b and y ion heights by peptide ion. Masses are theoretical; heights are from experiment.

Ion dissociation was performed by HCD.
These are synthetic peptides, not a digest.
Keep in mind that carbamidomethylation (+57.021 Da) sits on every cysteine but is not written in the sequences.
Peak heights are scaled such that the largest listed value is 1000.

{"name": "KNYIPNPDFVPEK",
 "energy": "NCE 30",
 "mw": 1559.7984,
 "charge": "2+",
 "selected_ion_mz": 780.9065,
 "peak_list": [[147.113, 83, "y1"], [243.145, 94, "b2"], [276.155, 35, "y2"], [373.208, 741, "y3"], [406.208, 102, "b3"], [471.738, 8, "b8(2+)"], [472.277, 80, "y4"], [519.293, 330, "b4"], [521.764, 10, "y9(2+)"], [545.272, 10, "b9(2+)"], [616.345, 8, "b5"], [619.345, 80, "y5"], [643.332, 11, "b11(2+)"], [730.388, 50, "b6"], [831.425, 140, "y7"], [942.468, 74, "b8"], [945.468, 21, "y8"], [1042.520, 1000, "y9"], [1089.536, 60, "b9"], [1155.604, 96, "y10"], [1188.605, 262, "b10"], [1318.668, 97, "y11"], [1414.700, 10, "b12"], [1432.711, 81, "y12"]]}

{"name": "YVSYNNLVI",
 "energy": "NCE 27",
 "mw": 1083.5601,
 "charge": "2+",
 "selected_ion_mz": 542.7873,
 "peak_list": [[132.102, 980, "y1"], [231.170, 611, "y2"], [263.139, 235, "b2"], [741.320, 1000, "b6"], [854.404, 698, "b7"]]}

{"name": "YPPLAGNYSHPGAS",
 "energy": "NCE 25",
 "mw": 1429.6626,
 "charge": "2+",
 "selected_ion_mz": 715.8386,
 "peak_list": [[177.087, 3, "y2"], [234.108, 4, "y3"], [261.123, 384, "b2"], [331.161, 263, "y4"], [358.176, 44, "b3"], [468.220, 15, "y5"], [471.260, 67, "b4"], [537.254, 5, "y11(2+)"], [542.297, 100, "b5"], [550.762, 6, "b10(2+)"], [555.252, 22, "y6"], [585.781, 301, "y12(2+)"], [599.319, 14, "b6"], [627.799, 15, "b12(2+)"], [634.307, 1000, "y13(2+)"], [663.317, 48, "b13(2+)"], [713.362, 12, "b7"], [718.315, 23, "y7"], [832.358, 18, "y8"], [876.425, 7, "b8"], [889.380, 136, "y9"], [960.417, 128, "y10"], [963.457, 3, "b9"], [1073.501, 45, "y11"], [1100.516, 86, "b10"], [1170.554, 618, "y12"], [1267.607, 6, "y13"]]}

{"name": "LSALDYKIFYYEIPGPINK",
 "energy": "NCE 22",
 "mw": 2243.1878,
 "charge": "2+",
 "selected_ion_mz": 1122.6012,
 "peak_list": [[261.156, 49, "y2"], [500.271, 60, "b5"], [625.367, 1000, "y6"], [663.335, 75, "b6"], [738.451, 166, "y7"], [791.430, 116, "b7"], [791.437, 116, "y13(2+)"], [867.493, 63, "y8"], [872.969, 91, "y14(2+)"], [904.514, 287, "b8"], [1030.557, 98, "y9"], [1049.548, 61, "b18(2+)"], [1051.582, 101, "b9"], [1193.620, 98, "y10"], [1214.646, 111, "b10"], [1340.688, 246, "y11"], [1377.709, 70, "b11"], [1453.773, 140, "y12"], [1506.751, 111, "b12"], [1619.836, 390, "b13"]]}

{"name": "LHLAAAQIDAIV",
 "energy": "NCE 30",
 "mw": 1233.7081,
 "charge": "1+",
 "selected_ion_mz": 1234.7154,
 "peak_list": [[251.150, 759, "b2"], [364.234, 666, "b3"], [435.271, 458, "b4"], [506.309, 756, "b5"], [577.346, 876, "b6"], [705.404, 1000, "b7"], [818.488, 626, "b8"], [933.515, 521, "b9"], [1004.552, 970, "b10"], [1117.636, 571, "b11"], [1121.631, 52, "y11"]]}

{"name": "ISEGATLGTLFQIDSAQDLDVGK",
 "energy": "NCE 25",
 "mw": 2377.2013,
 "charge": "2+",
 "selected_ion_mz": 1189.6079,
 "peak_list": [[147.113, 30, "y1"], [204.134, 316, "y2"], [303.203, 235, "y3"], [418.230, 290, "y4"], [458.225, 49, "b5"], [531.314, 141, "y5"], [559.272, 236, "b6"], [646.341, 297, "y6"], [672.356, 281, "b7"], [729.378, 64, "b8"], [774.399, 174, "y7"], [830.425, 170, "b9"], [845.436, 151, "y8"], [853.933, 46, "y16(2+)"], [910.475, 116, "y17(2+)"], [932.468, 319, "y9"], [943.509, 207, "b10"], [960.999, 178, "y18(2+)"], [1047.495, 613, "y10"], [1089.550, 68, "y21(2+)"], [1090.578, 70, "b11"], [1133.066, 110, "y22(2+)"], [1160.579, 455, "y11"], [1218.636, 161, "b12"], [1288.638, 455, "y12"], [1331.721, 178, "b13"], [1435.706, 1000, "y13"], [1446.747, 132, "b14"], [1548.790, 325, "y14"], [1649.838, 274, "y15"], [1706.859, 959, "y16"], [1819.944, 218, "y17"], [1920.991, 155, "y18"]]}

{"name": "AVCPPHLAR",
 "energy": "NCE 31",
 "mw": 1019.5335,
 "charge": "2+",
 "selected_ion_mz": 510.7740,
 "peak_list": [[171.113, 129, "b2"], [175.119, 247, "y1"], [248.653, 35, "y4(2+)"], [297.180, 141, "y5(2+)"], [331.143, 123, "b3"], [345.706, 359, "y6(2+)"], [359.240, 18, "y3"], [425.721, 275, "y7(2+)"], [496.299, 79, "y4"], [593.352, 354, "y5"], [690.405, 1000, "y6"], [850.435, 337, "y7"]]}

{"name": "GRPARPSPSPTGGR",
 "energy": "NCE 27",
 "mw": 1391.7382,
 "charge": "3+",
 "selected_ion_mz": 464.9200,
 "peak_list": [[175.119, 51, "y1"], [214.130, 165, "b2"], [244.135, 58, "y5(2+)"], [269.664, 137, "b5(2+)"], [336.177, 71, "y7(2+)"], [361.706, 42, "b7(2+)"], [390.210, 22, "y4"], [428.220, 36, "y9(2+)"], [453.749, 59, "b9(2+)"], [487.262, 197, "y5"], [538.321, 22, "b5"], [552.799, 70, "b11(2+)"], [574.294, 38, "y6"], [581.310, 94, "b12(2+)"], [590.315, 1000, "y12(2+)"], [609.821, 149, "b13(2+)"], [671.347, 156, "y7"], [855.432, 106, "y9"]]}

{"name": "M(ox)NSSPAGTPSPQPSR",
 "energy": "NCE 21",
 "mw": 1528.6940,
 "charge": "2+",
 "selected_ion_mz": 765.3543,
 "peak_list": [[175.119, 48, "y1"], [262.086, 332, "b2"], [262.151, 14, "y2"], [349.118, 196, "b3"], [359.204, 390, "y3"], [436.150, 478, "b4"], [487.262, 13, "y4"], [533.202, 9, "b5"], [547.783, 103, "y11(2+)"], [584.315, 234, "y5"], [591.299, 58, "y12(2+)"], [604.240, 130, "b6"], [634.815, 43, "y13(2+)"], [661.261, 64, "b7"], [671.347, 32, "y6"], [691.837, 6, "y14(2+)"], [762.309, 411, "b8"], [768.400, 1000, "y7"], [859.361, 8, "b9"], [869.448, 107, "y8"], [926.469, 234, "y9"], [946.393, 88, "b10"], [997.506, 37, "y10"], [1094.559, 818, "y11"], [1171.505, 135, "b12"], [1181.591, 176, "y12"], [1268.623, 110, "y13"], [1355.590, 20, "b14"], [1382.666, 7, "y14"]]}

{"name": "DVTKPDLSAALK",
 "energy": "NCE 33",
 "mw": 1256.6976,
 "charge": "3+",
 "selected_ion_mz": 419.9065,
 "peak_list": [[147.113, 537, "y1"], [215.103, 225, "b2"], [245.155, 25, "y5(2+)"], [260.197, 229, "y2"], [316.150, 25, "b3"], [331.234, 230, "y3"], [402.271, 237, "y4"], [407.737, 369, "y8(2+)"], [444.245, 10, "b4"], [471.785, 95, "y9(2+)"], [489.303, 367, "y5"], [522.308, 57, "y10(2+)"], [541.298, 15, "b5"], [602.387, 141, "y6"], [656.325, 100, "b6"], [717.414, 101, "y7"], [769.409, 16, "b7"], [814.467, 1000, "y8"]]}

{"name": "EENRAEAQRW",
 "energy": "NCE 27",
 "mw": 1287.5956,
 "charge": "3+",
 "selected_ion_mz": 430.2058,
 "peak_list": [[205.097, 33, "y1"], [245.132, 19, "y3(2+)"], [259.092, 24, "b2"], [265.122, 3, "b4(2+)"], [280.651, 59, "y4(2+)"], [300.640, 2, "b5(2+)"], [345.172, 7, "y5(2+)"], [361.198, 167, "y2"], [365.162, 4, "b6(2+)"], [380.690, 3, "y6(2+)"], [458.741, 154, "y7(2+)"], [489.257, 492, "y3"], [515.763, 668, "y8(2+)"], [529.237, 7, "b4"], [542.760, 9, "b9(2+)"], [560.294, 1000, "y4"], [580.284, 221, "y9(2+)"], [600.274, 11, "b5"], [689.337, 180, "y5"], [729.316, 10, "b6"], [760.374, 65, "y6"]]}